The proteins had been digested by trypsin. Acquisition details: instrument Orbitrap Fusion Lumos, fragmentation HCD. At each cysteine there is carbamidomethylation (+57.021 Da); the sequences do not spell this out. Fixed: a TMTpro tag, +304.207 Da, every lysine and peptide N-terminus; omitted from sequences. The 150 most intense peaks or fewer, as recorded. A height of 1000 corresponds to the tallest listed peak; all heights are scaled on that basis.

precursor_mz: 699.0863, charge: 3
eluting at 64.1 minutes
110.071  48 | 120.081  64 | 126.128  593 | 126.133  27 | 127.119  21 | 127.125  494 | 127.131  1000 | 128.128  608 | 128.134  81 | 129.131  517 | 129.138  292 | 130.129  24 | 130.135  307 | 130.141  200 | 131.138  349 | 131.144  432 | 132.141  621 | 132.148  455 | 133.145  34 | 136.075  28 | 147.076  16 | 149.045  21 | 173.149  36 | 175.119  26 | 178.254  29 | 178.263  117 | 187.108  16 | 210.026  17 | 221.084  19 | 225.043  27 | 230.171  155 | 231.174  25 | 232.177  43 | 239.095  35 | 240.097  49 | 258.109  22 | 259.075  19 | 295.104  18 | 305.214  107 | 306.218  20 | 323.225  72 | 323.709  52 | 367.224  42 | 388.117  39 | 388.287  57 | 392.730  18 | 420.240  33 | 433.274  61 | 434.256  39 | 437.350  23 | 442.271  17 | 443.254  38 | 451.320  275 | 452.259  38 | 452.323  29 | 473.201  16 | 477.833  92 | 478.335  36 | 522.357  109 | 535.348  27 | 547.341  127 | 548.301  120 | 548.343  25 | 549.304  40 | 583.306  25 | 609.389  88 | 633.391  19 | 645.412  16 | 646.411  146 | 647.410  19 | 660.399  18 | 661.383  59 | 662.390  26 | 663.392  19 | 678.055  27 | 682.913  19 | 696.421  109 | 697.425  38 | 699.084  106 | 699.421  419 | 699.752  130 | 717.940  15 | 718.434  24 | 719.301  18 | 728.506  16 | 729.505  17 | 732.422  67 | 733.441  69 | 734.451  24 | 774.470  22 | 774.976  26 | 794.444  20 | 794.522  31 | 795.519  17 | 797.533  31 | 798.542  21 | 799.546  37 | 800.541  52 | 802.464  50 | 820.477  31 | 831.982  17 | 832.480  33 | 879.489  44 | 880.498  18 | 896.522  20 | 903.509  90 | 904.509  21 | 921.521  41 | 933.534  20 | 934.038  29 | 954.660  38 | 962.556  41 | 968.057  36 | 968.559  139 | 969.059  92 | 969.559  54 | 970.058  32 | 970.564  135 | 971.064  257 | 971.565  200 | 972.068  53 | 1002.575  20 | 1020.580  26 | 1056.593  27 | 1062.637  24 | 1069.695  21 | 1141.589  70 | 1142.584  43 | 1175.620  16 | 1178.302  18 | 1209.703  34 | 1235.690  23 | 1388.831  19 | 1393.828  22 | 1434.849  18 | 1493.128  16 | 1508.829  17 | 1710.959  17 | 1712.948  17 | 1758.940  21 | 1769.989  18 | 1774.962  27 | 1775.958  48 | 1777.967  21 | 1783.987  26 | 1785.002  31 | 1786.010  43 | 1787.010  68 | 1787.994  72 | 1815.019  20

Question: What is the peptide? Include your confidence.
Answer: QDIAFFDAKK
Reliability: almost certain, 98%

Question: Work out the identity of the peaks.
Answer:
- reporter ion, 127.131
- reporter ion, 132.141
- reporter ion, 128.128
- reporter ion, 126.128
- reporter ion, 129.131
- reporter ion, 127.125
- reporter ion, 132.148
- reporter ion, 131.144
- reporter ion, 131.138
- reporter ion, 130.135
- reporter ion, 129.138
- y1, 451.320
- reporter ion, 130.141
- b2, 548.301
- intact tag, 305.214
- precursor^3, 699.084
- y3^2, 477.833
- reporter ion, 128.134
- b7, 1141.589
- b4, 732.422
- immonium F, 120.081
- b1, 433.274
- b3, 661.383
- b5, 879.489
- b7 iso1, 1142.584
- b2 iso1, 549.304
- y3, 954.660
- y3^2 iso1, 478.335
- reporter ion, 133.145
- y9^2 iso1, 832.480
- y1 iso1, 452.323
- y4^2, 535.348
- reporter ion, 126.133
- y8^2 iso1, 774.976
- b3 iso1, 662.390
- reporter ion, 130.129
- y8^2, 774.470
- y4, 1069.695
- reporter ion, 127.119
- intact tag iso1, 306.218
- b3 iso2, 663.392
- a3, 633.391
- b5 iso1, 880.498
- y7, 1434.849
- y9^2, 831.982
- y7^2, 717.940
Probably co-isolated: ELVSSTVSGAQEM[Oxidation]VSSSVSSAK/4 at m/z 699.37, with y2 522.357, b2 547.341, y3 609.389, b3 646.411, y4 696.421, b4 733.441, b5 820.477, b6 921.521, y7 969.559, y8 1056.593, b10 1235.690